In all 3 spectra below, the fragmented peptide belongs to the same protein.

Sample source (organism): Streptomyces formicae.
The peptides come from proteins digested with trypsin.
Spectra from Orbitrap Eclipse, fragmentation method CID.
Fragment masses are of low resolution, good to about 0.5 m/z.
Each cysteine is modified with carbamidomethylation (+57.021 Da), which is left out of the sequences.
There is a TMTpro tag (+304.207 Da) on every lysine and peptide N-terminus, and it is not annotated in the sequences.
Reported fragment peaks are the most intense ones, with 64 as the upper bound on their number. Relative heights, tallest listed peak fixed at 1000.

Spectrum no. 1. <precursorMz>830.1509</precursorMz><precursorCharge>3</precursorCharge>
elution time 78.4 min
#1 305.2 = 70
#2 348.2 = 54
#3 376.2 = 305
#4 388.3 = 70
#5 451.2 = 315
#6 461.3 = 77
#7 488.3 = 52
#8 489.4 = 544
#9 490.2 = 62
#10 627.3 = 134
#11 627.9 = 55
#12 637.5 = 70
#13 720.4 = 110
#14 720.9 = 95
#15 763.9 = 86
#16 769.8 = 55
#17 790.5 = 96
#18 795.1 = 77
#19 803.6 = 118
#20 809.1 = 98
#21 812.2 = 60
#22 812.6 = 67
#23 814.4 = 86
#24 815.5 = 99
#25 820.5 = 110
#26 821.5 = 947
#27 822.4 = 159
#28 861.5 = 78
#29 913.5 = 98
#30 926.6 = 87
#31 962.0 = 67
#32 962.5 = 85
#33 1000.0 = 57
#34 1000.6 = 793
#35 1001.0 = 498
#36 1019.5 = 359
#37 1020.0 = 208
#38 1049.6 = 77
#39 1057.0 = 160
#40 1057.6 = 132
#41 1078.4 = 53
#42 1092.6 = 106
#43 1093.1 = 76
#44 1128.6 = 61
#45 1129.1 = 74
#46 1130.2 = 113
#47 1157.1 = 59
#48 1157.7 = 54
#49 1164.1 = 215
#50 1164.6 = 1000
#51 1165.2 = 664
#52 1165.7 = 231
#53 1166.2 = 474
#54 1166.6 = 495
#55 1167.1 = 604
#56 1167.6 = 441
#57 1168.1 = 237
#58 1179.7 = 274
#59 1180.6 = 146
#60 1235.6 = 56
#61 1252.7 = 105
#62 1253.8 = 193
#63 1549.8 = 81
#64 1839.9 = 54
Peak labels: y_5 at 821.5 | y_13^2 at 1000.6 | b_2 at 489.4 | b_14^2 at 1019.5 | y_1 at 451.2 | b_1 at 376.2 | y_6 at 1253.8 | y_14^2 at 1057.0 | y_5 M+1 at 822.4 | y_6^2 at 627.3 | y_7^2 at 720.4 | b_5 at 790.5 | b_12^2 at 926.6 | y_8^2 at 763.9 | y_9^2 at 814.4 | b_7 at 962.5 | b_6 at 861.5 | a_2 at 461.3 | b_8 at 1049.6 | y_3 at 637.5 | b_13^2 at 962.0 | b_2 M+1 at 490.2 | b_9 at 1235.6 | a_1 at 348.2
Call: AIPGFATSWKPSADK
Estimated confidence: very high, 99%

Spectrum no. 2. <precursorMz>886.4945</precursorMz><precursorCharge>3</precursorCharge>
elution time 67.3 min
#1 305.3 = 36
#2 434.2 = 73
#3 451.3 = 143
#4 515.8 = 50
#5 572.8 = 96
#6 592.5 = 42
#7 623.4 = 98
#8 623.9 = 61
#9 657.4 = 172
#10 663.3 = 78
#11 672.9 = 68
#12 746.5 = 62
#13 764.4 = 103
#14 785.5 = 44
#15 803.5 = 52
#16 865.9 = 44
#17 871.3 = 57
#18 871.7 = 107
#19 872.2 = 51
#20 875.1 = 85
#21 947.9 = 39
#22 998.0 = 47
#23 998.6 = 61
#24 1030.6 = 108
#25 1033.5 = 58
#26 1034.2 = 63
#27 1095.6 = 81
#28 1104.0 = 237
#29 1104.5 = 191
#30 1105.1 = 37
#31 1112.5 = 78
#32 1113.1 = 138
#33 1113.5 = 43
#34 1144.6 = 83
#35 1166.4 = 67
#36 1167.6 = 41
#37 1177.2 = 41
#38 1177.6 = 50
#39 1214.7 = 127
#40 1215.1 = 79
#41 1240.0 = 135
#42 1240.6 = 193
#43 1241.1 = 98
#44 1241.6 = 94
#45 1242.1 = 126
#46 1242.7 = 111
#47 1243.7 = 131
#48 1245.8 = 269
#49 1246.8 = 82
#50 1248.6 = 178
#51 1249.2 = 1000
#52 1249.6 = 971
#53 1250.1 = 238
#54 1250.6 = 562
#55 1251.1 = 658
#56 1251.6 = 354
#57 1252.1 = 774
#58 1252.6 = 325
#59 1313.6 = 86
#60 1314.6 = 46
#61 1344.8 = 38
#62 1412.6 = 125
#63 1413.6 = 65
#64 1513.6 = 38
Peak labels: y_5 at 1245.8 | b_15^2 at 1104.5 | b_10^2 at 657.4 | y_1 at 451.3 | y_15^2 at 1113.1 | b_11 at 1412.6 | y_3 at 1030.6 | b_5 at 764.4 | y_5^2 at 623.4 | y_4^2 at 572.8 | b_10 at 1313.6 | y_4 at 1144.6 | y_5 M+1 at 1246.8 | b_4 at 663.3 | b_1 at 434.2 | y_6^2 at 672.9 | b_9 at 1166.4 | b_11 M+1 at 1413.6 | y_13^2 at 1033.5 | y_8^2 at 803.5 | y_3^2 at 515.8 | y_12^2 at 998.0 | b_10 M+1 at 1314.6 | b_3 at 592.5 | b_9 M+1 at 1167.6 | y_11^2 at 947.9 | y_6 at 1344.8 | b_12 at 1513.6
Call: EGTATSNSNFVTNFKK
Estimated confidence: very high, 99%

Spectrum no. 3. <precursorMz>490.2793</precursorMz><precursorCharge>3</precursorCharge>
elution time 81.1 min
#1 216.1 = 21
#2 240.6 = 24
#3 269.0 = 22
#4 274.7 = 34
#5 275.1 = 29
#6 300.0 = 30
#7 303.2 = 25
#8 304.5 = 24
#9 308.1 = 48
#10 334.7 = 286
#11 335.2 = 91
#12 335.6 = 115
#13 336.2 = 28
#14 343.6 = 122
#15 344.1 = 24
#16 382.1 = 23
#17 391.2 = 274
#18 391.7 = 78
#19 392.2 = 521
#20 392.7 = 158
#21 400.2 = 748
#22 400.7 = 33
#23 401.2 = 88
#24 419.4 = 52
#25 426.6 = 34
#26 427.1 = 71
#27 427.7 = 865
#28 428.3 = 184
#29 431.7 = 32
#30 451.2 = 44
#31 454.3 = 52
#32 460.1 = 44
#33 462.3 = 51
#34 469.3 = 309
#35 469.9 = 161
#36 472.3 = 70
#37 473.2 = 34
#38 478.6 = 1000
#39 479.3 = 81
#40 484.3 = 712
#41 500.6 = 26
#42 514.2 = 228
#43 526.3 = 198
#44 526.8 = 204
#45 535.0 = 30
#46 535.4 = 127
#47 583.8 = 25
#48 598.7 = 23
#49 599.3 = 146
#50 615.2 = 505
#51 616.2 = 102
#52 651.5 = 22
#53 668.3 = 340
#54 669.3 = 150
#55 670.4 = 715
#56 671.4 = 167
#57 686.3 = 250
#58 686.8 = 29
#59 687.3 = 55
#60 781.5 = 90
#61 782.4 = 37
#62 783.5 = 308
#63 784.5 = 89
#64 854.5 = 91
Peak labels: b_6^2 at 478.6 | b_5^2 at 427.7 | y_4 at 400.2 | b_3 at 670.4 | prec-H2O^3 at 484.3 | y_6 at 615.2 | b_6-H2O^2 at 469.3 | b_4 at 783.5 | y_7-H2O^2 at 334.7 | y_8-H2O^2 at 391.2 | y_7 at 686.3 | y_5 at 514.2 | b_7-H2O^2 at 526.3 | b_3 M+1 at 671.4 | b_2 at 599.3 | b_7^2 at 535.4 | y_7^2 at 343.6 | y_6 M+1 at 616.2 | b_5 at 854.5 | b_4 M+1 at 784.5 | y_6^2 at 308.1 | y_3 at 303.2 | b_8^2 at 583.8 | y_4-H2O at 382.1
Call: FFALATNPGAR
Estimated confidence: very high, 99%

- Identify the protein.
  Oligopeptide ABC transporter, periplasmic oligopeptide-binding protein OppA (KY5_5861c, A0A291QGP2).

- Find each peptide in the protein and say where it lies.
  AIPGFATSWKPSADK (106-120), EGTATSNSNFVTNFKK (155-170), FFALATNPGAR (307-317).

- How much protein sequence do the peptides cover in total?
  42 of 628 amino acid residues (7%).